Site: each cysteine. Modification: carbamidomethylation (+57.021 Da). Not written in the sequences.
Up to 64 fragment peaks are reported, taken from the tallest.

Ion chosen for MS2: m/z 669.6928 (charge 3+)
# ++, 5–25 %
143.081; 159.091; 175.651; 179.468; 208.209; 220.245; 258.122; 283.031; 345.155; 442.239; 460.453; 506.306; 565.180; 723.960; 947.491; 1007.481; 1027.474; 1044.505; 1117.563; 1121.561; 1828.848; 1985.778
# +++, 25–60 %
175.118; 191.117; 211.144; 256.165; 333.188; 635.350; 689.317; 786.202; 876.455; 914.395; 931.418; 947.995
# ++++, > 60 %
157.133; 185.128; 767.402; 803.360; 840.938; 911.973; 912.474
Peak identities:
175.12	y(1)+
506.31	y(4)+
635.35	y(5)+
1007.48	y(8)+
767.40	y(13)++
840.94	y(14)++
876.46	y(15)++
911.97	y(16)++
947.49	y(17)++
185.13	b(2)+
256.17	b(3)+
157.13	a(2)+
143.08	int. AA
912.47	y(16)++ 13C
948.00	y(17)++ 13C
ID: LAAAFGVTRLEQDEFALR (confident, 99%)
Modified residues: none | Molecular formula: C90H143N25O27 | Calculated monoisotopic mass: 2006.0585 Da | Mass error: -1.0 ppm | Intensity explained: 55% | Bond coverage: 9 of 17 | Protein match: Trifunctional enzyme subunit beta, mitochondrial (HADHB, A0A671VLM2) | Order not shown by the fragments: G6-L10, E11-D13, F15-L17
Probably mixed in: AFNTLSAWALQNGPSDASR, charge 3, m/z 669.33; its peaks: y(3)+ 333.19, y(7)+ 689.32, y(8)+ 803.36, y(9)+ 931.42, y(10)+ 1044.51

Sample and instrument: The sample was prepared from Sparus aurata. Sample details: material: liver; trial: overcrowding; time: 54 days. The digesting enzyme was trypsin. Instrument | Q Exactive.